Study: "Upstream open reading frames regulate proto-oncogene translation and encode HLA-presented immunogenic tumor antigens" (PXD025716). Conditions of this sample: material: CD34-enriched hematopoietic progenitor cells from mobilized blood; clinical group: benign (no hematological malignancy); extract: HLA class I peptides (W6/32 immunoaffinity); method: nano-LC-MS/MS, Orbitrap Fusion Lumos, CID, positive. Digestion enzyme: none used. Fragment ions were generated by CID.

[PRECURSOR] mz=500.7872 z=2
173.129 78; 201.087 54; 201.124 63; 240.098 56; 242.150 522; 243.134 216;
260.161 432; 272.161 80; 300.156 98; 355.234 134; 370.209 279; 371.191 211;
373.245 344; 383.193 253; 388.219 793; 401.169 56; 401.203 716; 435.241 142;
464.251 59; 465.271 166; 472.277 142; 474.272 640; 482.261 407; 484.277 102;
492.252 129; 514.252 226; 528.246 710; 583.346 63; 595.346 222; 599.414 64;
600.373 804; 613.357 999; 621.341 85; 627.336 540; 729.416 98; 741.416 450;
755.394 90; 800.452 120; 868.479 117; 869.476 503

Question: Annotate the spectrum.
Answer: a2 173.129 | int AE 201.087 | b2 201.124 | y2-H2O 242.150 | y2-NH3 243.134 | y2 260.161 | b3 272.161 | int AEV 300.156 | y3-H2O 370.209 | y3-NH3 371.191 | b4-H2O 383.193 | y3 388.219 | b4 401.203 | b5-H2O 482.261 | y4-NH3 484.277 | y5-NH3 583.346 | b6-H2O 595.346 | y5 600.373 | b6 613.357 | y6 729.416 | b7 741.416 | y7 800.452 | b8 869.476

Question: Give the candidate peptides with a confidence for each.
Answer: SLAEVLQQL - 99%